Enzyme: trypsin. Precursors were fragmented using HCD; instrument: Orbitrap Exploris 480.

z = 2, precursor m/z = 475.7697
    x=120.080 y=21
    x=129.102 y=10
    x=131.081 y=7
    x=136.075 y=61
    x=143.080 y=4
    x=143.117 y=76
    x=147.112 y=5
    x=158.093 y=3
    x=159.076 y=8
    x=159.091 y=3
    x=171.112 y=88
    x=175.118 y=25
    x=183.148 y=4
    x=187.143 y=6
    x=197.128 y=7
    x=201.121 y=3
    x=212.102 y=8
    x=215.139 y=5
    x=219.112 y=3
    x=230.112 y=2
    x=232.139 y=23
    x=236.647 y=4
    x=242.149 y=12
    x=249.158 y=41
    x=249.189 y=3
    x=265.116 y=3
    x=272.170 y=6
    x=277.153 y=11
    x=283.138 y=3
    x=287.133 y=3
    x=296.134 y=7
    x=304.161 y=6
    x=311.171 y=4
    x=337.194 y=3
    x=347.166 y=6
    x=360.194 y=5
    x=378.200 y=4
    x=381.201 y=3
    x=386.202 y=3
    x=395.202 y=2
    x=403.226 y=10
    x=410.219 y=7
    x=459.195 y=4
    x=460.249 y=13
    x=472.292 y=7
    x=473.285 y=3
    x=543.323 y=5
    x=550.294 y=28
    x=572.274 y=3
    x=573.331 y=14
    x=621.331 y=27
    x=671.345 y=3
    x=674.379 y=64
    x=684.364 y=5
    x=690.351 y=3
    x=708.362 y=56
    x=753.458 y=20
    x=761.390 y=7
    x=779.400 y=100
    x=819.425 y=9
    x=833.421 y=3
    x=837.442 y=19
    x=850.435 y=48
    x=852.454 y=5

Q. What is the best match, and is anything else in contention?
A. IYTLLDGR
Confidence: secure, 99%

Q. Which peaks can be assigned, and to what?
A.
| m/z | ion |
|---|---|
| 136.075 | imm(Y) |
| 158.093 | y1-NH3 |
| 175.118 | y1 |
| 232.139 | y2 |
| 249.158 | a2 |
| 277.153 | b2 |
| 347.166 | y3 |
| 360.194 | b3-H2O |
| 378.200 | b3 |
| 410.219 | y7-H2O++ |
| 460.249 | y4 |
| 573.331 | y5 |
| 674.379 | y6 |
| 819.425 | y7-H2O |
| 837.442 | y7 |

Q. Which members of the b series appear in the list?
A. b2 and b3.